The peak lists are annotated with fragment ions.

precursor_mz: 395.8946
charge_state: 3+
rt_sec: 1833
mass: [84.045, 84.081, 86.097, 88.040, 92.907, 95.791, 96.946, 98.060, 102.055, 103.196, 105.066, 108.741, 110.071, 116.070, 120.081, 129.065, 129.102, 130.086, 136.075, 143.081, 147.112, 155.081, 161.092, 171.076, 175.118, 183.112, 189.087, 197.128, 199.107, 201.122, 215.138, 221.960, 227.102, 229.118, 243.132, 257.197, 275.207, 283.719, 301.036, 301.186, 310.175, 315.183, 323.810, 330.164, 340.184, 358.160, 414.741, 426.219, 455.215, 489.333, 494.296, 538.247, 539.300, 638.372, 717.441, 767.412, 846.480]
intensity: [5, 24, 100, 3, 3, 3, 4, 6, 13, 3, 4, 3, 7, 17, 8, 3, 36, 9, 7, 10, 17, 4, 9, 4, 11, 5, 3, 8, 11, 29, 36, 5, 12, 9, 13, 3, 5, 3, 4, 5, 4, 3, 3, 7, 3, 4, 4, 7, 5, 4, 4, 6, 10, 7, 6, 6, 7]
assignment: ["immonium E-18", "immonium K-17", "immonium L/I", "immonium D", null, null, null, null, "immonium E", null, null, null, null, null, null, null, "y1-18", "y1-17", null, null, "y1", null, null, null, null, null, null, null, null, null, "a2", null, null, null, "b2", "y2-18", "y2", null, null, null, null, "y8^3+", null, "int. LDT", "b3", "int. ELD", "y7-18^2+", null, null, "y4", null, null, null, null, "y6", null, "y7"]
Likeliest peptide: LEPELDTIKK [99%]
Formula: C53H92N12O18
Theoretical neutral mass: 1184.6653 Da
Explained intensity: 55%
From protein: Pyruvate carboxylase subunit B (pycB, A0A0K2G978)
Residues: 444-453
Measured neutral mass: 1184.662 Da
Order taken from the database: L1-E2, L5-D6, T7-I8

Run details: Sample organism: Nitrospira moscoviensis. Sample details: run type: fraction series; strain: M-1; genome: NZ_CP011801.1; material: cells; medium: NOB mineral salts medium with nitrite; setting: membrane bioreactor, steady state; extract: soluble protein fraction, high pH reversed-phase fractionated; fraction: high pH fraction 2. The digest was prepared with trypsin. These spectra were measured on Q Exactive.